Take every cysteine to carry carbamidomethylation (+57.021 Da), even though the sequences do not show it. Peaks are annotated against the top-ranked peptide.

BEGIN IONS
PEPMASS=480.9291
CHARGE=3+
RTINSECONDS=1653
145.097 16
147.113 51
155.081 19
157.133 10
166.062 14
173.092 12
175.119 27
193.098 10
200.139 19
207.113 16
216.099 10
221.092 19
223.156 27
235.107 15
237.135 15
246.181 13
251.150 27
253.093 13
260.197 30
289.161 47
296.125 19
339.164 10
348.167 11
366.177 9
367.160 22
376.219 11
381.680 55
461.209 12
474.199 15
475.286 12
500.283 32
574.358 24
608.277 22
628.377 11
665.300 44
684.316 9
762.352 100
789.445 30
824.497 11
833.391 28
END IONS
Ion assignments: 175.119: y1+, 237.135: b2+, 500.283: y4+, 628.377: y5+, 824.497: y7+
Peptide candidates: {"VHHDQPVKPLDR": 0.90}
Modifications: none; Monoisotopic mass: 1439.7633 Da; Precursor error: +1.5 ppm; Matched intensity: 11%; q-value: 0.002; From protein: glucuronosyltransferase (Ugt2a3, A6KU29); Residues: 455-466; Measured neutral mass: 1439.765 Da; Order taken from the database: V1-H2, H3-Q5, P6-V7, P9-D11

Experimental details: Taxon: Rattus norvegicus. Recorded for this sample: strain: Sprague-Dawley; material: liver; treatment: disulfiram; dose: 100 mg/kg body weight; medium: standard diet; time: 12 weeks. Protein cleavage by trypsin. Peptides were fragmented with HCD and the spectra were recorded on Q Exactive.